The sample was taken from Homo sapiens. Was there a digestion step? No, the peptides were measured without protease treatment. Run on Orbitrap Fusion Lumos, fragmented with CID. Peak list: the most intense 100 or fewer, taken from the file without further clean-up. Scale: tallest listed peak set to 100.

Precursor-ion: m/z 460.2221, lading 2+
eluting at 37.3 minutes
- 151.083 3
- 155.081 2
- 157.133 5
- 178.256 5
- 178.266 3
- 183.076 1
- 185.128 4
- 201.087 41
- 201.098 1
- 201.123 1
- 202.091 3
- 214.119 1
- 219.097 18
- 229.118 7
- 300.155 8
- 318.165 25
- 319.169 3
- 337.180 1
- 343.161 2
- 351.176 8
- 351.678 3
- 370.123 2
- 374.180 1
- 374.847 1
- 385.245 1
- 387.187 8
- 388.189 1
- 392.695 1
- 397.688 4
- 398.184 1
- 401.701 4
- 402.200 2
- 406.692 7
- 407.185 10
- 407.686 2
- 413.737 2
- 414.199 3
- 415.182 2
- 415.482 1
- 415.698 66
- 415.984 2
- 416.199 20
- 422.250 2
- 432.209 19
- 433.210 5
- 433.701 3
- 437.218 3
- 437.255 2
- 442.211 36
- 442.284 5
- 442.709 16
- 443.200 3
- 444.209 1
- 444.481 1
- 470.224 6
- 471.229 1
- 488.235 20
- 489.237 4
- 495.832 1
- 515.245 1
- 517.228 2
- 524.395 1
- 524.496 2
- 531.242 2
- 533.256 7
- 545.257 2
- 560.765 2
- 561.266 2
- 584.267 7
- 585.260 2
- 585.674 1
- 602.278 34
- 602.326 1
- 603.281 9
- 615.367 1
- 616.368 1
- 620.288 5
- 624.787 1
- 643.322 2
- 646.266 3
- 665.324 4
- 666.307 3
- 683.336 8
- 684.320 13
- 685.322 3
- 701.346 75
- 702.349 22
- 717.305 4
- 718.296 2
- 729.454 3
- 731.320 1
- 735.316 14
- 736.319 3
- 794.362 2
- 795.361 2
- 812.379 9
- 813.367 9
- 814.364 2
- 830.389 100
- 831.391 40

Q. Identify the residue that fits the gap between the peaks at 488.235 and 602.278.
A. The peaks are 114.043 apart, matching asparagine (N) with residue mass 114.043.

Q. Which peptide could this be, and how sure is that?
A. ALDSTNVEA
Estimated confidence: secure, 99%

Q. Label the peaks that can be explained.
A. [(157.133, "a2"), (185.128, "b2"), (201.087, "y2-H2O"), (201.123, "internal LD-CO"), (202.091, "y2-H2O isotope"), (214.119, "internal NV"), (219.097, "y2"), (229.118, "internal LD"), (300.155, "b3"), (318.165, "y3"), (319.169, "y3 isotope"), (343.161, "internal NVE"), (387.187, "b4"), (388.189, "b4 isotope"), (402.200, "internal STNV"), (414.199, "y4-H2O"), (415.182, "y4-NH3"), (432.209, "y4"), (433.210, "y4 isotope"), (444.209, "internal TNVE"), (470.224, "b5-H2O"), (471.229, "b5-H2O isotope"), (488.235, "b5"), (489.237, "b5 isotope"), (515.245, "y5-H2O"), (533.256, "y5"), (584.267, "b6-H2O"), (602.278, "b6"), (603.281, "b6 isotope"), (620.288, "y6"), (683.336, "b7-H2O"), (684.320, "b7-NH3"), (685.322, "b7-NH3 isotope"), (701.346, "b7"), (702.349, "b7 isotope"), (717.305, "y7-H2O"), (718.296, "y7-NH3"), (735.316, "y7"), (736.319, "y7 isotope"), (812.379, "b8-H2O"), (813.367, "b8-NH3"), (814.364, "b8-NH3 isotope"), (830.389, "b8"), (831.391, "b8 isotope")]

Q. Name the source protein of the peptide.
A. Ras-related protein Rab-11A (RAB11A, P62491), residues 155 to 163.

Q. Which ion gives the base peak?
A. The signal at m/z 830.389 corresponds to b8, namely the first 8 residues (ALDSTNVE), charge 1+.

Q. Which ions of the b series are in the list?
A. b2, b3, b4, b5, b6, b7 and b8.

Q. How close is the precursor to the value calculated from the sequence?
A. The error is +0.2 ppm relative to the theoretical m/z of 460.2220.